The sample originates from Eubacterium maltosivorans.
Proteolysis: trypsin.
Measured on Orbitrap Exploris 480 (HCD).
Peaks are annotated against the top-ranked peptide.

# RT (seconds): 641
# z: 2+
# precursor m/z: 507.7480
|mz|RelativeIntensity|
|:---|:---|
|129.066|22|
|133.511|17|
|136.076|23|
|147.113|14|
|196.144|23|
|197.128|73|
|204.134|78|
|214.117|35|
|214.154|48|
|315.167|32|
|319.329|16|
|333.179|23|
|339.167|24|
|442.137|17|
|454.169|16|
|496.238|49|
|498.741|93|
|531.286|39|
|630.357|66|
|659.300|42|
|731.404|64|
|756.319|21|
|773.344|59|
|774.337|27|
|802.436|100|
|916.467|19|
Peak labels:
- imm Y, 136.076
- y1+, 147.113
- y2+, 204.134
- a2+, 214.154
- y3-H2O+, 315.167
- y3+, 333.179
- b3-NH3+, 339.167
- y4+, 496.238
- p-H2O++, 498.741
- y5+, 659.300
- y6-NH3+, 756.319
- y6+, 773.344
Rank 1: QINYYEGK, 0.99
Precursor mass error: -0.4 ppm
Share of listed intensity explained: 49%
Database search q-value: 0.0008
Species: Eubacterium maltosivorans
Observed mass: 1013.481 Da
Residues whose order the peaks leave open: Q1-I2
Likely co-fragmented peptide: VNATVENIR, 2+, precursor 508.28. Ions: b2+ 214.117, y4+ 531.286, y5+ 630.357, y6+ 731.404, y7+ 802.436